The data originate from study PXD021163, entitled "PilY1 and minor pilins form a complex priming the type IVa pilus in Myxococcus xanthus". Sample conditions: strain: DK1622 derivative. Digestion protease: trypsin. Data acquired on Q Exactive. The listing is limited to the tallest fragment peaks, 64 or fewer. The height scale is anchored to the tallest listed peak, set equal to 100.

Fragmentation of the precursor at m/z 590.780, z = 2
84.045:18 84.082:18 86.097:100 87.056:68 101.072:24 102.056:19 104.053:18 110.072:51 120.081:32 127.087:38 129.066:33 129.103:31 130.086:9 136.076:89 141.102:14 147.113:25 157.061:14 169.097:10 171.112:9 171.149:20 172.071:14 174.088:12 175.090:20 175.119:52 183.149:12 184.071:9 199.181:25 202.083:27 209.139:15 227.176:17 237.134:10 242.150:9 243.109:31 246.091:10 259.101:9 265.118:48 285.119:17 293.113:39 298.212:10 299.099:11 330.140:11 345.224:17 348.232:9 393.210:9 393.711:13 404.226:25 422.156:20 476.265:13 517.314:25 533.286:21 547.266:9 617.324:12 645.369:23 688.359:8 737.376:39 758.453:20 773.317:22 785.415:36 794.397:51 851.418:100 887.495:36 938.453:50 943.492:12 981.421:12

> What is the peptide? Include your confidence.
#1 AGNSGGFGGMGLR (prob. 99%)

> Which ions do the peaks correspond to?
175.12 is y(1)+ | 345.22 is y(3)+ | 476.27 is y(4)+ | 533.29 is y(5)+ | 737.38 is y(7)+ | 794.40 is y(8)+ | 851.42 is y(9)+ | 938.45 is y(10)+ | 129.07 is b(2)+ | 243.11 is b(3)+ | 330.14 is b(4)+ | 101.07 is a(2)+ | 184.07 is internal-SGG-H2O | 202.08 is internal-SGG | 246.09 is internal-GGM | 86.10 is immonium L/I | 87.06 is immonium N | 104.05 is immonium M | 120.08 is immonium F

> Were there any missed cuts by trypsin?
No site was missed.

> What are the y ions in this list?
y1, y3, y4, y5, y7, y8, y9 and y10.

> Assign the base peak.
m/z 86.097: immonium L/I, the immonium ion of leucine or isoleucine.

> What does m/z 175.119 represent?
The peak at m/z 175.119 is assigned to y(1)+, which represents the last residue (R), charge 1+.